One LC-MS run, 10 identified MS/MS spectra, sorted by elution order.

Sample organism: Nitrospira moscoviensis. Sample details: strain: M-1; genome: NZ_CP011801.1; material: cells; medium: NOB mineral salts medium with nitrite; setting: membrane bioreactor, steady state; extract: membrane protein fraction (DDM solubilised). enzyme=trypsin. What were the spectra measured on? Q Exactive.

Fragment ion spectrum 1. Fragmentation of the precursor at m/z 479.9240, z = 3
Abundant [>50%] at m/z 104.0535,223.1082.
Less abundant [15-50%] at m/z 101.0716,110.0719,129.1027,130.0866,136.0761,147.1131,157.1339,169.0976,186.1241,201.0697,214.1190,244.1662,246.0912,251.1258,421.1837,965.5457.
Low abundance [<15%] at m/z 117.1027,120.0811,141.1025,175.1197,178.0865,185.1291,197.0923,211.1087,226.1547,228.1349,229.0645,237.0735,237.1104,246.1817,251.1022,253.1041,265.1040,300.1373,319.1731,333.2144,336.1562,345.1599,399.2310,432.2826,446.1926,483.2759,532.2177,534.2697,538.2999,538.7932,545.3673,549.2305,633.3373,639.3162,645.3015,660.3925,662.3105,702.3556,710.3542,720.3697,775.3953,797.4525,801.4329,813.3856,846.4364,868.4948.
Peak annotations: {"y1 +K": 147.1131, "y2 +V": 246.1817, "y3 +S": 333.2144, "y4 +V": 432.2826, "y5 +I": 545.3673, "y6 +D": 660.3925, "y7 +H": 797.4525, "y7^2": 399.2310, "y8 +A": 868.4948, "y9 +P": 965.5457, "y9^2": 483.2759, "b2 +MN": 246.0912, "b3 +V": 345.1599, "y1-18": 129.1027, "y1-17": 130.0866, "y10-18^2": 538.2999, "y10-17^2": 538.7932, "b2-17": 229.0645, "PAHD internal": 421.1837, "PAHDI internal": 534.2697, "PAHDIV internal": 633.3373, "immonium Q": 101.0716, "immonium M": 104.0535, "immonium H": 110.0719}
Possible peptides:
1. MNVQPAHDIVSVK	very high
PTMs: none

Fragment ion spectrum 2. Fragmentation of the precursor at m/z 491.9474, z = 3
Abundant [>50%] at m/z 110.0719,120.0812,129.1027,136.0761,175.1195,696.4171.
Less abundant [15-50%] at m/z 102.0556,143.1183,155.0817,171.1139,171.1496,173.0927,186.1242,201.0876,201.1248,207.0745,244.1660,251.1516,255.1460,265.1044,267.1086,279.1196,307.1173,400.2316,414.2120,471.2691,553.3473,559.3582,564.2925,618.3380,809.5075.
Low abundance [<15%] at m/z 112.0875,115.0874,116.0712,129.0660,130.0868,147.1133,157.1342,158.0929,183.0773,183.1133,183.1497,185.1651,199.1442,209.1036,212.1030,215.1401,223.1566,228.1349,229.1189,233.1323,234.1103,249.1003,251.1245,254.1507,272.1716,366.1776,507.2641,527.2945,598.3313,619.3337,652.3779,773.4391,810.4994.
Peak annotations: {"y1 +R": 175.1195, "y5": 559.3582, "y6 +H": 696.4171, "y7 +L": 809.5075, "b2 +EA": 201.0876, "y1-17": 158.0929, "b2-18": 183.0773, "a1": 102.0556, "a2": 173.0927, "VEH internal": 366.1776, "immonium H": 110.0719, "immonium R-17": 112.0875}
Possible peptides:
1. EAVVEHLHGTILR	high
PTMs: none

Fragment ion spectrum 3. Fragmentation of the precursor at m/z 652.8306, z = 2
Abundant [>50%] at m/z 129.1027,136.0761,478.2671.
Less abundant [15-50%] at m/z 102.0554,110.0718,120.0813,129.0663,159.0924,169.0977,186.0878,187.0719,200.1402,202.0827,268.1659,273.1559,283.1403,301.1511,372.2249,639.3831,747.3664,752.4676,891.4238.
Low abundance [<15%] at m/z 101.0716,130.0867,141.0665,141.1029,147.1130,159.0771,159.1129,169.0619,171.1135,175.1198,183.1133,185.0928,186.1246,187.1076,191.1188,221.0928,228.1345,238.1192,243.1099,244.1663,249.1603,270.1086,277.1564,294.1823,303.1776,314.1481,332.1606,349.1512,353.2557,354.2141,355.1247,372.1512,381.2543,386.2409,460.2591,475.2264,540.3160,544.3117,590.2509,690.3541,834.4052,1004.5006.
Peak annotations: {"y1 +K": 147.1130, "y2 +F": 294.1823, "y4 +PS": 478.2671, "y6 +PD": 690.3541, "y7 +G": 747.3664, "y8 +S": 834.4052, "y9 +G": 891.4238, "y10 +L": 1004.5006, "b2 +VS": 187.1076, "b3 +N": 301.1511, "y1-18": 129.1027, "y1-17": 130.0867, "y2-17": 277.1564, "y4-18": 460.2591, "b2-18": 169.0977, "b3-18": 283.1403, "a2": 159.1129, "a3": 273.1559, "GSG internal": 202.0827, "GPD internal": 270.1086, "PSF-18 internal": 314.1481, "PSF internal": 332.1606, "immonium F": 120.0813}
Possible peptides:
1. VSNLGSGPDPSFK	very high
PTMs: none

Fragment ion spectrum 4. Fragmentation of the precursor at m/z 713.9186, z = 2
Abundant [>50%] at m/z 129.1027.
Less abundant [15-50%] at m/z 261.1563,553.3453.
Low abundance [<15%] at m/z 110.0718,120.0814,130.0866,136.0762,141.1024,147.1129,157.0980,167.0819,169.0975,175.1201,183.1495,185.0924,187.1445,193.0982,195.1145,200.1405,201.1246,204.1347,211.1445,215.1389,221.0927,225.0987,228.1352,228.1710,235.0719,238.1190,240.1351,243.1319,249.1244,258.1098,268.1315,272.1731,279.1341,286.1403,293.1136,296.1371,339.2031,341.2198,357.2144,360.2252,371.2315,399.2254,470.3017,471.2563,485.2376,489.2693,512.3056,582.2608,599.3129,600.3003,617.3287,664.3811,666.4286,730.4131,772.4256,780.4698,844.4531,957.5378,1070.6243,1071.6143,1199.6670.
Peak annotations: {"y1 +K": 147.1129, "y2 +G": 204.1347, "y3 +G": 261.1563, "y4 +V": 360.2252, "y5 +E": 489.2693, "y6 +Q": 617.3287, "y7 +L": 730.4131, "y8 +N": 844.4531, "y9 +I": 957.5378, "y10 +L": 1070.6243, "y11 +E": 1199.6670, "y12^2 +K": 664.3811, "b2 +VK": 228.1710, "b3 +E": 357.2144, "b4 +L": 470.3017, "y1-18": 129.1027, "y1-17": 130.0866, "y5-18": 471.2563, "y6-18": 599.3129, "y6-17": 600.3003, "b2-17": 211.1445, "b3-18": 339.2031, "EVG-18 internal": 268.1315, "EVG internal": 286.1403, "LIN internal": 341.2198, "KEL internal": 371.2315, "NLQE internal": 485.2376}
Possible peptides:
1. VKELINLQEVGGK	very high
PTMs: none

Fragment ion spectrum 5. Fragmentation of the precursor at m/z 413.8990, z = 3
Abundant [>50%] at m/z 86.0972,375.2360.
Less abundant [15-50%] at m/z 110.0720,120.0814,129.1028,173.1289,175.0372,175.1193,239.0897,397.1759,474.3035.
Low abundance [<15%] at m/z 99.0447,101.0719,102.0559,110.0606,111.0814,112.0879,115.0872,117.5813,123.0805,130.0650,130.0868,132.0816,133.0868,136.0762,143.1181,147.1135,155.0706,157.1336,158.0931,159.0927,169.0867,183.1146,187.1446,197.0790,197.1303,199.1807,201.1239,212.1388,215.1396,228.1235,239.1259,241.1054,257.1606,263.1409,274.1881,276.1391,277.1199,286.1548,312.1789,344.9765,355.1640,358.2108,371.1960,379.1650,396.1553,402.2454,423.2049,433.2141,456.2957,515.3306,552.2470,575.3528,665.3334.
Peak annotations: {"y1 +R": 175.1193, "y2 +V": 274.1881, "y3 +T": 375.2360, "y4 +V": 474.3035, "y5 +T": 575.3528, "b2 +M(+15.99)K": 276.1391, "b3 +F": 423.2049, "b4 +E": 552.2470, "b5 +L": 665.3334, "y1-17": 158.0931, "y2-17": 257.1606, "y3-17": 358.2108, "y4-18": 456.2957, "b2-64": 212.1388, "TV-28 internal": 173.1289, "TV-18 internal": 183.1146, "LT-28 internal": 187.1446, "LT-18 internal": 197.1303, "TV internal": 201.1239, "LT internal": 215.1396, "FE internal": 277.1199, "immonium L/I": 86.0972, "immonium E": 102.0559, "immonium R-17": 112.0879, "immonium F": 120.0814}
Possible peptides:
1. M(+15.99)KFELTVTVR	very high
PTMs: oxidation on M1

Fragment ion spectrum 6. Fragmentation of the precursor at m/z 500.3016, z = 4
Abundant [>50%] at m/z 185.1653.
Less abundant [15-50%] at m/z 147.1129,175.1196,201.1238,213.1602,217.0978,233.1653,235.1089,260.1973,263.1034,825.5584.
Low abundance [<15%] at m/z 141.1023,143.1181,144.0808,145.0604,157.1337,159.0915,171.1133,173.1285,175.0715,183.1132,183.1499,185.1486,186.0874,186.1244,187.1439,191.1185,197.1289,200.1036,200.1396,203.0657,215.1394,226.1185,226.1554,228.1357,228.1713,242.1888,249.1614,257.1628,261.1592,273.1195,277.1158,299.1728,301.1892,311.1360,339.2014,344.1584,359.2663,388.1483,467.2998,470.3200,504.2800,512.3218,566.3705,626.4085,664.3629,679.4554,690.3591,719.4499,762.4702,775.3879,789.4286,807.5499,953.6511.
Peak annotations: {"y1 +K": 147.1129, "y2 +L": 260.1973, "y3 +V": 359.2663, "y8": 825.5584, "y9 +K": 953.6511, "y12^2 +AQV": 626.4085, "y15^2 +SGQ": 762.4702, "b2 +VL": 213.1602, "y2-18": 242.1888, "a2": 185.1653, "PAG internal": 226.1185, "SGQ internal": 273.1195, "AQV internal": 299.1728, "PAGL internal": 339.2014, "SGQA internal": 344.1584, "DSGQ internal": 388.1483, "PAGLK internal": 467.2998, "PAGLKV internal": 566.3705}
Possible peptides:
1. VLFDSGQAQVKPAGLKVLK	high
PTMs: none

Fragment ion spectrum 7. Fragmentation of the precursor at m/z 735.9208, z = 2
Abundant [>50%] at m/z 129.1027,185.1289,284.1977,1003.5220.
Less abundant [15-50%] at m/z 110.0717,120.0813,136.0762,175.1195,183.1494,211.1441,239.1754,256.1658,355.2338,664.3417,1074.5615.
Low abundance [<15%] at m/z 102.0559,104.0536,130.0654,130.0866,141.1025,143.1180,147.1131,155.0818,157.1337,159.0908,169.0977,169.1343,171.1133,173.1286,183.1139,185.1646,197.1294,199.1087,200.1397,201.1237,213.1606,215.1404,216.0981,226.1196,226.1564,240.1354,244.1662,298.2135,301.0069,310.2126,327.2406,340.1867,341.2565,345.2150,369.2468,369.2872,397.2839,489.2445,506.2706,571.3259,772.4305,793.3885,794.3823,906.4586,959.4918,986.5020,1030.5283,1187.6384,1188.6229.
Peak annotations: {"y1 +R": 175.1195, "y4 +PAY": 506.2706, "y6 +GT": 664.3417, "y7 +E": 793.3885, "y9 +PI": 1003.5220, "y10 +A": 1074.5615, "y11 +I": 1187.6384, "b2 +LA": 185.1289, "b3 +V": 284.1977, "b4 +I": 397.2839, "y4-17": 489.2445, "y9-17": 986.5020, "a2": 157.1337, "a4": 369.2872, "AP-28 internal": 141.1025, "AV-28 internal": 143.1180, "AP internal": 169.0977, "AV internal": 171.1133, "PI-28 internal": 183.1494, "VI-28 internal": 185.1646, "TP internal": 199.1087, "PI internal": 211.1441, "VI internal": 213.1606, "PIE internal": 340.1867, "AVIA internal": 355.2338, "immonium E": 102.0559, "immonium Y": 136.0762}
Possible peptides:
1. LAVIAPIEGTPAYR	very high
PTMs: none

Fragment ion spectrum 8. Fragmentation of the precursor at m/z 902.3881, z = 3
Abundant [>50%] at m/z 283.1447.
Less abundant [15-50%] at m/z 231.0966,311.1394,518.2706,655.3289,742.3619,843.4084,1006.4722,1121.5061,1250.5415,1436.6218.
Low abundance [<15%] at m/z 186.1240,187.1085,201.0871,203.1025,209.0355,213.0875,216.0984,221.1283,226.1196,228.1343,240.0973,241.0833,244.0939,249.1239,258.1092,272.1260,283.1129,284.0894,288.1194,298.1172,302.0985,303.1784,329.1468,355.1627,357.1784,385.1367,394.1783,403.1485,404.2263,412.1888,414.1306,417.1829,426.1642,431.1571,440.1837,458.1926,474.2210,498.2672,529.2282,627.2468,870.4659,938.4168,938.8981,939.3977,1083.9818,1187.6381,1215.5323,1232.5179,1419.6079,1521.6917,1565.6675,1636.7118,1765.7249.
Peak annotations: {"y2 +QR": 303.1784, "y3 +T": 404.2263, "y4 +N": 518.2706, "y5 +H": 655.3289, "y6 +S": 742.3619, "y7 +T": 843.4084, "y8 +Y": 1006.4722, "y9 +D": 1121.5061, "y10 +E": 1250.5415, "y11 +W": 1436.6218, "y12 +E": 1565.6675, "y13 +A": 1636.7118, "b2 +YF": 311.1394, "b3 +T": 412.1888, "y11-17": 1419.6079, "y15-17^2": 938.8981, "b3-18": 394.1783, "a2": 283.1447, "EA internal": 201.0871, "TE-28 internal": 203.1025, "TE-18 internal": 213.0875, "NT internal": 216.0984, "FT-28 internal": 221.1283, "VQ internal": 228.1343, "TE internal": 231.0966, "QE-18 internal": 240.0973, "FT internal": 249.1239, "QE internal": 258.1092, "GDV internal": 272.1260, "EGD-18 internal": 284.0894, "TEG internal": 288.1194, "EGD internal": 302.0985, "QEA internal": 329.1468, "VQE internal": 357.1784, "TEGD internal": 403.1485, "WED internal": 431.1571, "QEAE internal": 458.1926, "y15-17^2 M+1": 939.3977}
Possible peptides:
1. YFTEGDVQEAEWEDYTSHNTQR	very high
PTMs: none

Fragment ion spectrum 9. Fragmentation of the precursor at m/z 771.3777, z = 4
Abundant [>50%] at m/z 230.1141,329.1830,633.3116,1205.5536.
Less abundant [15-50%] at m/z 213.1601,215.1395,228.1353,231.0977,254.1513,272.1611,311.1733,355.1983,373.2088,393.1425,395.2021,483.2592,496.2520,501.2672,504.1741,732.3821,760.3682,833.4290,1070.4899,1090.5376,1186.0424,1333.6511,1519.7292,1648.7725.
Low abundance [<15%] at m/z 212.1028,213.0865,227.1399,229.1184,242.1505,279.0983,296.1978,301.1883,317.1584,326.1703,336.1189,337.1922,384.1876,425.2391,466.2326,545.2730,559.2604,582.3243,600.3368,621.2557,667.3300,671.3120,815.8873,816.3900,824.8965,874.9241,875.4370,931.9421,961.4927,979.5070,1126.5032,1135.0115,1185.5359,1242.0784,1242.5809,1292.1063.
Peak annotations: {"y3 +GYR": 395.2021, "y4 +T": 496.2520, "y5 +H": 633.3116, "y5^2": 317.1584, "y6 +V": 732.3821, "y7 +T": 833.4290, "y8 +Q": 961.4927, "y9 +E": 1090.5376, "y10 +D": 1205.5536, "y11 +K": 1333.6511, "y11^2": 667.3300, "y12 +W": 1519.7292, "y12^2": 760.3682, "y13 +E": 1648.7725, "y13^2": 824.8965, "y15^2 +DV": 931.9421, "y18^2 +GGY": 1070.4899, "y19^2 +E": 1135.0115, "y20^2 +T": 1185.5359, "y21^2 +L": 1242.0784, "b3 +TAV": 272.1611, "b4 +T": 373.2088, "b5 +Q": 501.2672, "b6 +V": 600.3368, "y13-18^2": 815.8873, "y19-17^2": 1126.5032, "b3-18": 254.1513, "b4-18": 355.1983, "b5-18": 483.2592, "b6-18": 582.3243, "TQ-18 internal": 212.1028, "TE-18 internal": 213.0865, "VL internal": 213.1601, "LT internal": 215.1395, "QV internal": 228.1353, "VE internal": 229.1184, "TQ internal": 230.1141, "TE internal": 231.0977, "YD internal": 279.0983, "VTQ-18 internal": 311.1733, "VTQ internal": 329.1830, "GYD internal": 336.1189, "GGYD internal": 393.1425, "y13-18^2 M+1": 816.3900, "y20^2 M+1": 1186.0424, "y21^2 M+1": 1242.5809}
Possible peptides:
1. TAVTQVLTEGGYDVEWKDEQTVHTGYR	very high
PTMs: none

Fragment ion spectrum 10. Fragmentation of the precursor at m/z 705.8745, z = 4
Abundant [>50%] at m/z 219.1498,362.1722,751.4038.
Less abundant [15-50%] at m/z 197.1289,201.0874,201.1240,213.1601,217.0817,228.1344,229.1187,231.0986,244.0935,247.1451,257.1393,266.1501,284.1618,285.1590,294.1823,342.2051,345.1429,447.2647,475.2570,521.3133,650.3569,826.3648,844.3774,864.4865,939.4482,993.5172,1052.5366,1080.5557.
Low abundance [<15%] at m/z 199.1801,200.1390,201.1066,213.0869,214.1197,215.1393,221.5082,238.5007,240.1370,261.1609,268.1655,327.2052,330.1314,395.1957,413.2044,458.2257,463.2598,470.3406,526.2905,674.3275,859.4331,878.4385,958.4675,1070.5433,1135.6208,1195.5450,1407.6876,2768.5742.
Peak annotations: {"y2 +FK": 294.1823, "y4 +NL": 521.3133, "y4^2": 261.1609, "y5 +E": 650.3569, "y6 +T": 751.4038, "y7 +L": 864.4865, "y8 +E": 993.5172, "y9 +S": 1080.5557, "b2 +FV": 247.1451, "b3 +D": 362.1722, "b4 +L": 475.2570, "a2": 219.1498, "a4": 447.2647, "PVS-18 internal": 266.1501, "PVS internal": 284.1618, "DLI internal": 342.2051, "TEN internal": 345.1429, "PVSE internal": 413.2044, "LTEN internal": 458.2257, "PVSEL internal": 526.2905}
Possible peptides:
1. FVDLIGTWQHFSIPVSELTENLFK	high
PTMs: none